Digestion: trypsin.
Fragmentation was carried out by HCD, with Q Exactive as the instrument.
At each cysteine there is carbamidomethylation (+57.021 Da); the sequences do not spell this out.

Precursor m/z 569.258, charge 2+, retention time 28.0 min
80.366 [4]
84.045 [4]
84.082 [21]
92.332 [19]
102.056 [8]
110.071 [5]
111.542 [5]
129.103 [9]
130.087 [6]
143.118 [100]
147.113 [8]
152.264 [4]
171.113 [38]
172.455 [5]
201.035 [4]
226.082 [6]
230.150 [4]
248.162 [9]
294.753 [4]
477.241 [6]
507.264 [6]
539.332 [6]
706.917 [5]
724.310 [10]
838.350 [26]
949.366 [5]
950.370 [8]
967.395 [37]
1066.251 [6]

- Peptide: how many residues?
  10 residues long.

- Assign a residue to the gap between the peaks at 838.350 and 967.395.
  Observed 129.045, residue mass 129.043, matched to glutamate (E).

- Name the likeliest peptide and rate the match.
  AVENGCCVTK
Conf.: 99%

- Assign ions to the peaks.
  [(147.113, "y1"), (248.162, "y2"), (507.264, "y4"), (724.310, "y6"), (838.350, "y7"), (967.395, "y8"), (171.113, "b2"), (129.103, "y1-H2O"), (130.087, "y1-NH3"), (230.150, "y2-H2O"), (950.370, "y8-NH3"), (143.118, "a2"), (84.045, "imm E-H2O"), (84.082, "imm K-NH3"), (102.056, "imm E")]

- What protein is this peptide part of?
  DNA (cytosine-5)-methyltransferase 3A (Dnmt3a, O88508), residues 127 to 136.

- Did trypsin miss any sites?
  No site was missed.

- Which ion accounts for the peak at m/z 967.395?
  The identity of the m/z 967.395 peak is y8: the last 8 residues (ENGCCVTK), charge 1+.